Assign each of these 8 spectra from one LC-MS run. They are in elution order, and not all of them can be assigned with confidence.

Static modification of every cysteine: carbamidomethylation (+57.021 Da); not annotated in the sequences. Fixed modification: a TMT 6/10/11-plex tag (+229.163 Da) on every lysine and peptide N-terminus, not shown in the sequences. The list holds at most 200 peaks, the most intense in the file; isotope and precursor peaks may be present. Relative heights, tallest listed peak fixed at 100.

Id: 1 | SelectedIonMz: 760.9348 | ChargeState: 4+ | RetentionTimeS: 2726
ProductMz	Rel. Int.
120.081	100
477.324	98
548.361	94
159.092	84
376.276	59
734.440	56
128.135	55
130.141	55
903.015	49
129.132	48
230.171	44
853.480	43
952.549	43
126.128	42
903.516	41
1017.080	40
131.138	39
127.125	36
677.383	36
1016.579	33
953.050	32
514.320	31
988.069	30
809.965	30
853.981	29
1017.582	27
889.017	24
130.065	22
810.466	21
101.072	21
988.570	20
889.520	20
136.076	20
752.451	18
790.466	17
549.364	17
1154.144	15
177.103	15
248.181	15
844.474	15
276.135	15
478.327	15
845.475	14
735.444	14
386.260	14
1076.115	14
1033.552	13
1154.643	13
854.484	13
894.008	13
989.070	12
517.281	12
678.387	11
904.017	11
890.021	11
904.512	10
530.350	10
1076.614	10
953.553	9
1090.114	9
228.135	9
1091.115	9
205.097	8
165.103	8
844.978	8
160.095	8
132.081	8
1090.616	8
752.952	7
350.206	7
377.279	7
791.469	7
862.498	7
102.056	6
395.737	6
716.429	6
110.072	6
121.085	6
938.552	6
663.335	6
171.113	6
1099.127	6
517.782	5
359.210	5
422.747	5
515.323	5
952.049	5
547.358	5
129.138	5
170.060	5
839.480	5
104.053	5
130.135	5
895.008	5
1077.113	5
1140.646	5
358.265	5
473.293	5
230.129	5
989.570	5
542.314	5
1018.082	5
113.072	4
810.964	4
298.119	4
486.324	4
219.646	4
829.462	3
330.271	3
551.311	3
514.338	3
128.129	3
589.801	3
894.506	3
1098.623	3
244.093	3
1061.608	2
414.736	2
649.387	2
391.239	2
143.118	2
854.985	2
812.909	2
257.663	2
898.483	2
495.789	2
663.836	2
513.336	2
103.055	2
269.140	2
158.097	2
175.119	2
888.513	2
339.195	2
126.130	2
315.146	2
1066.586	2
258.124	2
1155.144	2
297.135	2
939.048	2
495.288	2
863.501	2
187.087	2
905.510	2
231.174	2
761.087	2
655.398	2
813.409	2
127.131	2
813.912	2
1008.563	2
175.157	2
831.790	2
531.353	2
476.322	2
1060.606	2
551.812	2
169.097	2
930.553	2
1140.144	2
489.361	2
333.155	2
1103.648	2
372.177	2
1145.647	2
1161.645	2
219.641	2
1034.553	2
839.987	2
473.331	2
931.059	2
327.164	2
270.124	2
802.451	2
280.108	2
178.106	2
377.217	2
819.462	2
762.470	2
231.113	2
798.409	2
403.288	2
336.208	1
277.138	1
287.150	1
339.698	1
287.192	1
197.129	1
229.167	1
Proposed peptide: GVQYLNEIKDSVVAGFQWATK, probability 99%
Fragment matches:
376.276 y1
477.324 y2
548.361 y3
734.440 y4
862.498 y5
1066.586 y7
287.192 b1
386.260 b2
514.320 b3
677.383 b4
790.466 b5
1033.552 b7
752.451 b9(2+)
809.965 b10(2+)
853.480 b11(2+)
903.015 b12(2+)
952.549 b13(2+)
988.069 b14(2+)
1016.579 b15(2+)
1090.114 b16(2+)
1154.144 b17(2+)
530.350 y3-H2O
716.429 y4-H2O
359.210 y4-NH3(2+)
422.747 y5-H2O(2+)
894.008 b12-H2O(2+)
358.265 a2
486.324 a3
649.387 a4
762.470 a5
143.118 internal-VA-CO
171.113 internal-VA
177.103 internal-GF-CO
205.097 internal-GF
228.135 internal-VQ
230.129 internal-WA-CO
244.093 internal-NE
258.124 internal-WA
276.135 internal-FQ
287.150 internal-QW-CO
315.146 internal-QW
333.155 internal-GFQ
473.293 internal-KD
101.072 imm(Q)
102.056 imm(E)
120.081 imm(F)
136.076 imm(Y)
159.092 imm(W)
230.171 tag ion
126.128 tag reporter
126.130 tag reporter
127.125 tag reporter
127.131 tag reporter
128.129 tag reporter
128.135 tag reporter
129.132 tag reporter
129.138 tag reporter
130.135 tag reporter
130.141 tag reporter
131.138 tag reporter
121.085 imm(F) iso1
160.095 imm(W) iso1
178.106 internal-GF-CO iso1
231.174 tag ion iso1
277.138 internal-FQ iso1
377.279 y1 iso1
478.327 y2 iso1
515.323 b3 iso1
531.353 y3-H2O iso1
549.364 y3 iso1
678.387 b4 iso1
735.444 y4 iso1
752.952 b9(2+) iso1
791.469 b5 iso1
810.466 b10(2+) iso1
810.964 b10(2+) iso2
853.981 b11(2+) iso1
854.484 b11(2+) iso2
854.985 b11(2+) iso3
863.501 y5 iso1
894.506 b12-H2O(2+) iso1
895.008 b12-H2O(2+) iso2
903.516 b12(2+) iso1
904.017 b12(2+) iso2
904.512 b12(2+) iso3
953.050 b13(2+) iso1
953.553 b13(2+) iso2
988.570 b14(2+) iso1
989.070 b14(2+) iso2
989.570 b14(2+) iso3
1017.080 b15(2+) iso1
1017.582 b15(2+) iso2
1018.082 b15(2+) iso3
1034.553 b7 iso1
1090.616 b16(2+) iso1
1091.115 b16(2+) iso2
1154.643 b17(2+) iso1
1155.144 b17(2+) iso2

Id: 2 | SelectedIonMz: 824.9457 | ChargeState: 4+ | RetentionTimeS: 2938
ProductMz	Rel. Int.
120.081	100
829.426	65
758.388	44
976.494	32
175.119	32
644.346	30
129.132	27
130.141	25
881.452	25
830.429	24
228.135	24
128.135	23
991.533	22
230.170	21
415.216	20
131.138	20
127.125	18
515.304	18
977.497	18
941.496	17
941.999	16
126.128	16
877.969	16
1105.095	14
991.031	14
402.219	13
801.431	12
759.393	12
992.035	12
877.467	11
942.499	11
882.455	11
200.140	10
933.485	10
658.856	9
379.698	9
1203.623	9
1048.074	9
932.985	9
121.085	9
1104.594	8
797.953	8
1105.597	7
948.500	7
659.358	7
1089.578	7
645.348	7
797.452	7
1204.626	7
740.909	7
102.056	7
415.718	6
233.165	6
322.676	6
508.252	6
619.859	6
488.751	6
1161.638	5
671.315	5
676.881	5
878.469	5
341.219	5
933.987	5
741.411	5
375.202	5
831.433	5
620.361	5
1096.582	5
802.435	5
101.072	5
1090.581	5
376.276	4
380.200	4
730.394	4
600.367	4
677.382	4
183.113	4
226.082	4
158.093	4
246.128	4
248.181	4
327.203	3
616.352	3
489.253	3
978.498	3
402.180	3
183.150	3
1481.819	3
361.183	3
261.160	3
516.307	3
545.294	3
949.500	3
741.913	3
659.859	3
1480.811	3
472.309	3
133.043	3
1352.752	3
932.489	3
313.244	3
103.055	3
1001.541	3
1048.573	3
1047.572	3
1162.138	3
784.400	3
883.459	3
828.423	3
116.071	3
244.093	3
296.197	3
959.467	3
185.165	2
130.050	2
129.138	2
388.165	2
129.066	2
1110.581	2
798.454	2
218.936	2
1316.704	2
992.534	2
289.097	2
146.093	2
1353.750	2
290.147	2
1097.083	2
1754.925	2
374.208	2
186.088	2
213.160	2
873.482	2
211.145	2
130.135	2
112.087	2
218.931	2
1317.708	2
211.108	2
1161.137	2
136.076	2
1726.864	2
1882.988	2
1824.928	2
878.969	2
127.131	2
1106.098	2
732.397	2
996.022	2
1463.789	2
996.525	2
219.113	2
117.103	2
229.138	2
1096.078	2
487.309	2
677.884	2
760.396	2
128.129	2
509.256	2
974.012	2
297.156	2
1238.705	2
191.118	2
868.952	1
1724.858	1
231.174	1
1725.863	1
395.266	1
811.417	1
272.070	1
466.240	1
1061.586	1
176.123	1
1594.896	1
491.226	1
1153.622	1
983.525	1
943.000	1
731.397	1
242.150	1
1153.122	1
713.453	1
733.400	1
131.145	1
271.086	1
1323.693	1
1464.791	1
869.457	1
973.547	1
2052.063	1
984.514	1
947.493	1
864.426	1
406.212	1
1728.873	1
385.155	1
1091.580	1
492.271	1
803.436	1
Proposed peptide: GDLENAFLNLVQCIQNKPLYFADR, probability 99%
Fragment matches:
175.119 y1
290.147 y2
361.183 y3
508.252 y4
671.315 y5
784.400 y6
881.452 y7
1238.705 y8
619.859 y8(2+)
1352.752 y9
676.881 y9(2+)
1480.811 y10
740.909 y10(2+)
797.452 y11(2+)
877.467 y12(2+)
941.496 y13(2+)
991.031 y14(2+)
1047.572 y15(2+)
1104.594 y16(2+)
1161.137 y17(2+)
402.219 b2
515.304 b3
644.346 b4
758.388 b5
829.426 b6
976.494 b7
1089.578 b8
1203.623 b9
1316.704 b10
158.093 y1-NH3
491.226 y4-NH3
864.426 y7-NH3
1463.789 y10-NH3
732.397 y10-NH3(2+)
868.952 y12-NH3(2+)
932.489 y13-H2O(2+)
932.985 y13-NH3(2+)
1096.078 y16-NH3(2+)
811.417 b6-H2O
959.467 b7-NH3
487.309 a3
616.352 a4
730.394 a5
801.431 a6
948.500 a7
1061.586 a8
183.150 internal-PL-CO
185.165 internal-LV-CO
186.088 internal-NA
191.118 internal-AF-CO
200.140 internal-LN-CO
211.145 internal-PL
213.160 internal-LV
219.113 internal-AF
226.082 internal-EN-H2O
228.135 internal-LN
233.165 internal-FL-CO
242.150 internal-IQ
244.093 internal-EN
261.160 internal-FL
289.097 internal-QC
327.203 internal-NLV
341.219 internal-LNL
374.208 internal-PLY
375.202 internal-FLN
388.165 internal-VQC
402.180 internal-QCI
472.309 internal-NK
600.367 internal-QNK
713.453 internal-IQNK
101.072 imm(Q)
102.056 imm(E)
112.087 imm(R-NH3)
120.081 imm(F)
133.043 imm(C(cam))
136.076 imm(Y)
230.170 tag ion
126.128 tag reporter
127.125 tag reporter
127.131 tag reporter
128.129 tag reporter
128.135 tag reporter
129.132 tag reporter
129.138 tag reporter
130.135 tag reporter
130.141 tag reporter
131.138 tag reporter
131.145 tag reporter
121.085 imm(F) iso1
176.123 y1 iso1
229.138 internal-LN iso1
231.174 tag ion iso1
509.256 y4 iso1
516.307 b3 iso1
620.361 y8(2+) iso1
645.348 b4 iso1
677.382 y9(2+) iso1
677.884 y9(2+) iso2
731.397 a5 iso1
741.411 y10(2+) iso1
741.913 y10(2+) iso2
759.393 b5 iso1
760.396 b5 iso2
797.953 y11(2+) iso1
798.454 y11(2+) iso2
802.435 a6 iso1
803.436 a6 iso2
830.429 b6 iso1
831.433 b6 iso2
869.457 y12-NH3(2+) iso1
877.969 y12(2+) iso1
878.469 y12(2+) iso2
878.969 y12(2+) iso3
882.455 y7 iso1
883.459 y7 iso2
933.485 y13-NH3(2+) iso1
933.987 y13-NH3(2+) iso2
941.999 y13(2+) iso1
942.499 y13(2+) iso2
943.000 y13(2+) iso3
949.500 a7 iso1
977.497 b7 iso1
978.498 b7 iso2
991.533 y14(2+) iso1
992.035 y14(2+) iso2
992.534 y14(2+) iso3
1090.581 b8 iso1
1091.580 b8 iso2
1105.095 y16(2+) iso1
1105.597 y16(2+) iso2
1106.098 y16(2+) iso3
1161.638 y17(2+) iso1
1162.138 y17(2+) iso2
1204.626 b9 iso1
1317.708 b10 iso1
1353.750 y9 iso1
1464.791 y10-NH3 iso1
1481.819 y10 iso1

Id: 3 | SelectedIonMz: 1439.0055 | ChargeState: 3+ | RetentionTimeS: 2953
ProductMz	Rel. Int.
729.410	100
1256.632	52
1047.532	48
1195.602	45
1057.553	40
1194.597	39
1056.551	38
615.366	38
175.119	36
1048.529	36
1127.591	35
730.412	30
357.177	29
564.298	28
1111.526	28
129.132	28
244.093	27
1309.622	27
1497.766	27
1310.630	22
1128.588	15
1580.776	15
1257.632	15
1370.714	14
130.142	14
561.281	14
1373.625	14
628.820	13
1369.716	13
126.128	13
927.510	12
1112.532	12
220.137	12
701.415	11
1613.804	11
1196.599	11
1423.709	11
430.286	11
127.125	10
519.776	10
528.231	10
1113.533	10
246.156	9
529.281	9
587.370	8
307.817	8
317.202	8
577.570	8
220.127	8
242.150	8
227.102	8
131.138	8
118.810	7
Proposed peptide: SLGQNPTEAELQDMINEVDADGNGTIDFPEFLTM[Oxidation]MAR, probability 65%; or SLGQNPTEAELQDMINEVDADGNGTIDFPEFLTMM[Oxidation]AR, probability 25%
Too few site-determining ions to place the modification firmly.
Fragment matches for the first candidate:
175.119 y1
246.156 y2
1111.526 y9
1373.625 y11
317.202 b1
430.286 b2
615.366 b4
729.410 b5
927.510 b7
1056.551 b8
1127.591 b9
1256.632 b10
1369.716 b11
1497.766 b12
561.281 y5-CH4SO
1047.532 y9-CH4SO
1194.597 y10-CH4SO
1309.622 y11-CH4SO
1580.776 y14-CH4SO
587.370 a4
701.415 a5
227.102 internal-PE
242.150 internal-LQ
244.093 internal-QD
357.177 internal-LQD
528.231 internal-PTEAE
126.128 tag reporter
127.125 tag reporter
129.132 tag reporter
130.142 tag reporter
131.138 tag reporter
730.412 b5 iso1
1048.529 y9-CH4SO iso1
1057.553 b8 iso1
1112.532 y9 iso1
1113.533 y9 iso2
1128.588 b9 iso1
1195.602 y10-CH4SO iso1
1196.599 y10-CH4SO iso2
1257.632 b10 iso1
1310.630 y11-CH4SO iso1
1370.714 b11 iso1

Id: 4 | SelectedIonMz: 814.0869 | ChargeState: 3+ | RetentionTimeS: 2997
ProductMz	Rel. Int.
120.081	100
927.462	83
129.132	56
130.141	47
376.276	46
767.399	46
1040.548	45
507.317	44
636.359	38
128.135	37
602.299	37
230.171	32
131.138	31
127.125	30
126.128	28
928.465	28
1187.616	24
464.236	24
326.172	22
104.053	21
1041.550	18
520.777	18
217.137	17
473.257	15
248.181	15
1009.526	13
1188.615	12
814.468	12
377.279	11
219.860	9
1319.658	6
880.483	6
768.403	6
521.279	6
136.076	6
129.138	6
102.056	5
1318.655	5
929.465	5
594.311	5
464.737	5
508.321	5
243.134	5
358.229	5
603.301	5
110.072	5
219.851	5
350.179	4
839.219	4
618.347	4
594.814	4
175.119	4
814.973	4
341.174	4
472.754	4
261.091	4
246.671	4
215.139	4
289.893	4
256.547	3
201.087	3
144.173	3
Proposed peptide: QDEPIDLFMIEIMEMK, probability 90%
Fragment matches:
376.276 y1
507.317 y2
636.359 y3
767.399 y4
880.483 y5
1009.526 y6
358.229 b1
473.257 b2
602.299 b3
927.462 b6
1040.548 b7
1187.616 b8
1318.655 b9
618.347 y3-H2O
215.139 internal-IE-CO
243.134 internal-IE
261.091 internal-ME
326.172 internal-PID
102.056 imm(E)
104.053 imm(M)
120.081 imm(F)
230.171 tag ion
126.128 tag reporter
127.125 tag reporter
128.135 tag reporter
129.132 tag reporter
129.138 tag reporter
130.141 tag reporter
131.138 tag reporter
377.279 y1 iso1
508.321 y2 iso1
603.301 b3 iso1
768.403 y4 iso1
928.465 b6 iso1
929.465 b6 iso2
1041.550 b7 iso1
1188.615 b8 iso1
1319.658 b9 iso1

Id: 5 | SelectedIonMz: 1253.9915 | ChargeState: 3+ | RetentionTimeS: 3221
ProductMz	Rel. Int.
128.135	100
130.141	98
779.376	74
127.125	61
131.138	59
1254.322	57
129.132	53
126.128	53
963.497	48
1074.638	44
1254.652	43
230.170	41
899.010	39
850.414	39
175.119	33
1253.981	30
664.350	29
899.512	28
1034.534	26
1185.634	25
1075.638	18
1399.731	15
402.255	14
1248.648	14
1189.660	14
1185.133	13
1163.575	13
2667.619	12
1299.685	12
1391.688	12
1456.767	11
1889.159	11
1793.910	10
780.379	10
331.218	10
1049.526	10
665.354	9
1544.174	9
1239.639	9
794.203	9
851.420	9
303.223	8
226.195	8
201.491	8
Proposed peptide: TAFDDAIAELDTLNEDSYKDSTLIMQLLR, probability 90%
Fragment matches:
175.119 y1
1074.638 y9
1189.660 y10
899.010 y13(2+)
1185.133 y18(2+)
331.218 b1
402.255 b2
664.350 b4
779.376 b5
850.414 b6
963.497 b7
1034.534 b8
1163.575 b9
1391.688 b11
303.223 a1
1253.981 precursor(3+)
230.170 tag ion
126.128 tag reporter
127.125 tag reporter
128.135 tag reporter
129.132 tag reporter
130.141 tag reporter
131.138 tag reporter
665.354 b4 iso1
780.379 b5 iso1
851.420 b6 iso1
899.512 y13(2+) iso1
1075.638 y9 iso1
1185.634 y18(2+) iso1
1254.322 precursor(3+) iso1
1254.652 precursor(3+) iso2

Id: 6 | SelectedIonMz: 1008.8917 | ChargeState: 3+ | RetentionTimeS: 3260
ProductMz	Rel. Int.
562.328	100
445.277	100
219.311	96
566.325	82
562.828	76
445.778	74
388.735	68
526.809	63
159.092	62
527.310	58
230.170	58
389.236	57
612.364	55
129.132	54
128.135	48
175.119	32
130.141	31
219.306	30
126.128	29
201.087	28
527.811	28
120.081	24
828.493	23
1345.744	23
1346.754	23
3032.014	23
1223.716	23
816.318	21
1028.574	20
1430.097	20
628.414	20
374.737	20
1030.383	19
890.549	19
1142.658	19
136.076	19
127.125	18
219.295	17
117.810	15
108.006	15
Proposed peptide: GHAAPILYAVWAEAGFLAEAELLNLR, probability 90%
Fragment matches:
175.119 y1
628.414 y5
828.493 y7
1028.574 y9
1345.744 y12
566.325 b4
388.735 b6(2+)
445.277 b7(2+)
526.809 b8(2+)
562.328 b9(2+)
201.087 internal-AE
120.081 imm(F)
136.076 imm(Y)
159.092 imm(W)
230.170 tag ion
126.128 tag reporter
127.125 tag reporter
128.135 tag reporter
129.132 tag reporter
130.141 tag reporter
389.236 b6(2+) iso1
445.778 b7(2+) iso1
527.310 b8(2+) iso1
527.811 b8(2+) iso2
562.828 b9(2+) iso1
1346.754 y12 iso1

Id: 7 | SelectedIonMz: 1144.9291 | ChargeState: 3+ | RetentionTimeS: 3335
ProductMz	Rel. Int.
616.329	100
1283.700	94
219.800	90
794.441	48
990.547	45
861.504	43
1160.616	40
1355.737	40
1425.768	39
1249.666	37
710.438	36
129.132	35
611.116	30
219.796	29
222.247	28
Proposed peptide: NGLSFIETSALDSTNVEAAFQTILTEIYR, probability 60%
Fragment matches:
794.441 y6
1283.700 y10
1425.768 y12
861.504 b6
990.547 b7
1249.666 b10
1160.616 b9-H2O
129.132 tag reporter

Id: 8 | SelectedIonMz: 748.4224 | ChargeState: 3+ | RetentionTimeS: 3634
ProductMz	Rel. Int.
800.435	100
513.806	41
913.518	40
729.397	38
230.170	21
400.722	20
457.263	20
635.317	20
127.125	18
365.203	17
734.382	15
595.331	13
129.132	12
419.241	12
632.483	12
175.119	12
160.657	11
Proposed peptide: GEAIEAILAALEVVSEPFR, probability 90%
Fragment matches:
175.119 y1
419.241 y3
635.317 y5
734.382 y6
729.397 b5
800.435 b6
913.518 b7
230.170 tag ion
127.125 tag reporter
129.132 tag reporter

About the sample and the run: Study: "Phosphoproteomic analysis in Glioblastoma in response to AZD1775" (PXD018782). Derived from Homo sapiens. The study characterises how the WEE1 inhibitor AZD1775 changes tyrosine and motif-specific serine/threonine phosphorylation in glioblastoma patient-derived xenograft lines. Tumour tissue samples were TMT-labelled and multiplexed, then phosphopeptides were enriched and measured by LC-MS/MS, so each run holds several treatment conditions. Urea lysis, DTT/iodoacetamide, trypsin digestion, C18 desalting, TMT6/TMT10 (or TMT5) labelling; phosphotyrosine immunoprecipitation plus Fe-NTA spin column enrichment (supernatant kept); nanoLC on Agilent 1200 with Q Exactive/HF data-dependent acquisition. Protein cleavage by trypsin. Precursor fragmentation: HCD.